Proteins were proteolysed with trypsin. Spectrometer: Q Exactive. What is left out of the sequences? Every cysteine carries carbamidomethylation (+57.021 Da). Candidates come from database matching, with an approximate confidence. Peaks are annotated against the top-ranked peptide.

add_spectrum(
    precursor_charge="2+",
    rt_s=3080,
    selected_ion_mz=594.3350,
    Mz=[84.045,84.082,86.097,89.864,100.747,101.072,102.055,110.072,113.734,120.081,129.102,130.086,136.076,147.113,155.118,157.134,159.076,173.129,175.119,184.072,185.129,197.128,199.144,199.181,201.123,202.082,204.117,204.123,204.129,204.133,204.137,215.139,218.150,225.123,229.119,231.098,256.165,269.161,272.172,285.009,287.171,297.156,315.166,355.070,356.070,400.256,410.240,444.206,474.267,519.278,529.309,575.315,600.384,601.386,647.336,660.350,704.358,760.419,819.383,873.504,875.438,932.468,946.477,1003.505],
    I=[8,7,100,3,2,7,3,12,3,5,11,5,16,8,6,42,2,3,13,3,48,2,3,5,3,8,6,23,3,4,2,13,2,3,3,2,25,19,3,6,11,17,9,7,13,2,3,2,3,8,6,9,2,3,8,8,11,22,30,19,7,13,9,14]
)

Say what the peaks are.
84.045 = immonium Q-NH3, 84.082 = immonium K-NH3, 86.097 = immonium L/I, 101.072 = immonium Q, 129.102 = y1-H2O, 130.086 = y1-NH3, 147.113 = y1, 184.072 = b3-H2O, 201.123 = y2-NH3, 202.082 = b3, 218.150 = y2, 287.171 = a4, 297.156 = b4-H2O, 315.166 = b4, 410.240 = b5-H2O, 444.206 = internal-LQSD, 519.278 = y5, 647.336 = y6, 760.419 = y7, 873.504 = y8

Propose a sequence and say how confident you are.
GGSIILQSDVAK, probability 0.99
Probably co-isolated: LAAIDETGIER (2+, m/z 594.32): 175.119 = y1, 185.129 = b2, 256.165 = b3, 474.267 = y4, 575.315 = y5, 704.358 = y6, 819.383 = y7, 932.468 = y8, 1003.505 = y9